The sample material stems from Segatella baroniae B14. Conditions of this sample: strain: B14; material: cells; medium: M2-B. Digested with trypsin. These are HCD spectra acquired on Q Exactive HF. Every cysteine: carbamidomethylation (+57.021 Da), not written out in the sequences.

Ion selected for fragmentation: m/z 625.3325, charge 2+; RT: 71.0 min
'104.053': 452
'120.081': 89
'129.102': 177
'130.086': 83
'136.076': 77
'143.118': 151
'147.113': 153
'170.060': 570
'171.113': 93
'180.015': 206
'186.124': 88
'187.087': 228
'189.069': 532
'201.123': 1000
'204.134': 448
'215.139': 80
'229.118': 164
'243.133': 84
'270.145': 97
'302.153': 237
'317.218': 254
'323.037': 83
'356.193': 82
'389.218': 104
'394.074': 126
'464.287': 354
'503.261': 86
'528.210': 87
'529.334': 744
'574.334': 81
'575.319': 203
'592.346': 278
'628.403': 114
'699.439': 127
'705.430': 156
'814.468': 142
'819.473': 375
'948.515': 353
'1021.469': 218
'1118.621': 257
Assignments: 147.113 -> y1 +K, 204.134 -> y2 +G, 317.218 -> y3 +L, 464.287 -> y4 +F, 592.346 -> y5 +Q, 705.430 -> y6 +I, 819.473 -> y7 +N, 948.515 -> y8 +E, 1118.621 -> y10 +GL, 189.069 -> b2 +MG, 302.153 -> b3 +L, 129.102 -> y1-H2O, 130.086 -> y1-NH3, 186.124 -> y2-H2O, 575.319 -> y5-NH3, 528.210 -> b5-NH3, 143.118 -> internal-GL-CO, 171.113 -> internal-GL, 215.139 -> internal-LE-CO, 243.133 -> internal-LE, 356.193 -> internal-NIQ, 389.218 -> internal-IQF, 503.261 -> internal-NIQF, 104.053 -> imm(M), 120.081 -> imm(F)
Peptide call: MGLENIQFLGK (0.99)
Formula: C56H92N14O16S
Monoisotopic mass: 1248.6536 Da
Backbone bonds with an ion: 10 of 10
Taxon: Segatella baroniae
Precursor neutral mass: 1248.650 Da
Residues the ladder does not order: none